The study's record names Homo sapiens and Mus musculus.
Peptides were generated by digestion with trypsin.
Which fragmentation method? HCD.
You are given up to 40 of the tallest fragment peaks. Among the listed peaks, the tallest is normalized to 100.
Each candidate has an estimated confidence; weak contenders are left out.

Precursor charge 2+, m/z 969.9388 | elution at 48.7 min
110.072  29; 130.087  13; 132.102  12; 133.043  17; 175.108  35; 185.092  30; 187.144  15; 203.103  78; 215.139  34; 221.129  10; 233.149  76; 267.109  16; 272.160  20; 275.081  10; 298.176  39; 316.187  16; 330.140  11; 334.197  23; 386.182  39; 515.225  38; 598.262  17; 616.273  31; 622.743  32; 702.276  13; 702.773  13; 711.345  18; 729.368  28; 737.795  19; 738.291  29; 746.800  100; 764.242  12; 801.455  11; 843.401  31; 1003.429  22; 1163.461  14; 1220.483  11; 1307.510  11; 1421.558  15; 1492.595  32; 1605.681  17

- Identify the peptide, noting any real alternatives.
  TFHETLNC[+57.0215]C[+57.0215]GSNALTTL
Probability correct: 99%

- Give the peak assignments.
  110.072  imm(H)
132.102  y1
133.043  imm(C(cam))
175.108  TT-CO internal
185.092  TT-H2O internal
203.103  TT internal
215.139  y2-H2O
221.129  a2
233.149  y2
267.109  HE internal
275.081  NC[+57.0215] internal
316.187  y3-H2O
330.140  GSNA internal
334.197  y3
386.182  b3
515.225  b4
598.262  b5-H2O
616.273  b5
702.276  b12-H2O++
702.773  b12-NH3++
711.345  b6-H2O
737.795  b13-H2O++
738.291  b13-NH3++
746.800  b13++
843.401  b7
1003.429  b8
1163.461  b9
1220.483  b10
1307.510  b11
1421.558  b12
1492.595  b13
1605.681  b14

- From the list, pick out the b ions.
  b3, b4, b5, b7, b8, b9, b10, b11, b12, b13 and b14.

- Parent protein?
  CD81 antigen (Cd81, P35762, Mus musculus), residues 149 to 165.

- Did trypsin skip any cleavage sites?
  There are none.